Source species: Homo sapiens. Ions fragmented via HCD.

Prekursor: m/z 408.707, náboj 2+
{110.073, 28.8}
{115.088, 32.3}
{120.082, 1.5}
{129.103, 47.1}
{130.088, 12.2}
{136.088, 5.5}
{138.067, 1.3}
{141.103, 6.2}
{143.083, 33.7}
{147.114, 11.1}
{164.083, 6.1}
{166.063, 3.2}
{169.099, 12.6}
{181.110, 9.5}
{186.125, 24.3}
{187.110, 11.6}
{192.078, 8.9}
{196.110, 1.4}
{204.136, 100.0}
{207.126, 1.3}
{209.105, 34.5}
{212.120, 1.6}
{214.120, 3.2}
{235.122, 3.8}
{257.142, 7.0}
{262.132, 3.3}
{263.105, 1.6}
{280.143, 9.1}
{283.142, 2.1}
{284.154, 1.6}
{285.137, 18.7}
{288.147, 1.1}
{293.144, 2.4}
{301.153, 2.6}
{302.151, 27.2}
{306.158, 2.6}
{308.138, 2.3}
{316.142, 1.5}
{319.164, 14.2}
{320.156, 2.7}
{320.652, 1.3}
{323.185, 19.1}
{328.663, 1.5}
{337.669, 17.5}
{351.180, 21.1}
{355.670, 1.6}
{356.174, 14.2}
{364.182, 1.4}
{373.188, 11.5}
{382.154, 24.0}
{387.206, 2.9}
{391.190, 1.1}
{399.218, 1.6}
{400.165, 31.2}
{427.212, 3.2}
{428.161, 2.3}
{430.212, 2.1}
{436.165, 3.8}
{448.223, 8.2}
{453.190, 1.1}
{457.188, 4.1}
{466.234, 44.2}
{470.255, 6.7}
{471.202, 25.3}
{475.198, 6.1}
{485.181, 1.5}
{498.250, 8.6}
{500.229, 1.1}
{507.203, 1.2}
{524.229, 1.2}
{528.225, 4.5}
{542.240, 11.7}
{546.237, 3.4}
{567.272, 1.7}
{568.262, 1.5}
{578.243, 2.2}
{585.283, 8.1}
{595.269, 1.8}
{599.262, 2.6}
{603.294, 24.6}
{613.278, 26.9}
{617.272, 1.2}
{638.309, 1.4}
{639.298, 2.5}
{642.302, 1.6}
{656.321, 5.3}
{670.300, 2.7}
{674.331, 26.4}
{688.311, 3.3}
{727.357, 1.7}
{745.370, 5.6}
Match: AAAHFDGK - almost certain
Modifications: none | Theoretical neutral mass: 815.3926 Da | Intensity explained: 83% | Bond coverage: 7 of 7 | Source protein: NmrA-like family domain-containing protein 1 (NMRAL1, Q9HBL8) | Taxon: Homo sapiens | Measured neutral mass: 815.399 Da | Stretches of unproven order: none
Annotated peaks: 147.11 is y1; 204.14 is y2; 319.16 is y3; 466.23 is y4; 603.29 is y5; 302.15 is y5²⁺; 674.33 is y6; 337.67 is y6²⁺; 745.37 is y7; 373.19 is y7²⁺; 143.08 is b2; 214.12 is b3; 351.18 is b4; 498.25 is b5; 613.28 is b6; 670.30 is b7; 129.10 is y1-H2O; 130.09 is y1-NH3; 187.11 is y2-NH3; 301.15 is y3-H2O; 448.22 is y4-H2O; 585.28 is y5-H2O; 293.14 is y5-H2O²⁺; 656.32 is y6-H2O; 328.66 is y6-H2O²⁺; 727.36 is y7-H2O; 364.18 is y7-H2O²⁺; 196.11 is b3-H2O; 595.27 is b6-H2O; 115.09 is a2; 186.13 is a3; 323.19 is a4; 470.26 is a5; 642.30 is a7; 181.11 is int AH-CO; 209.11 is int AH; 257.14 is int HF-CO; 263.11 is int FD; 280.14 is int AAH; 285.14 is int HF; 356.17 is int AHF; 400.17 is int HFD; 427.21 is int AAHF; 457.19 is int HFDG; 471.20 is int AHFD; 110.07 is imm H; 120.08 is imm F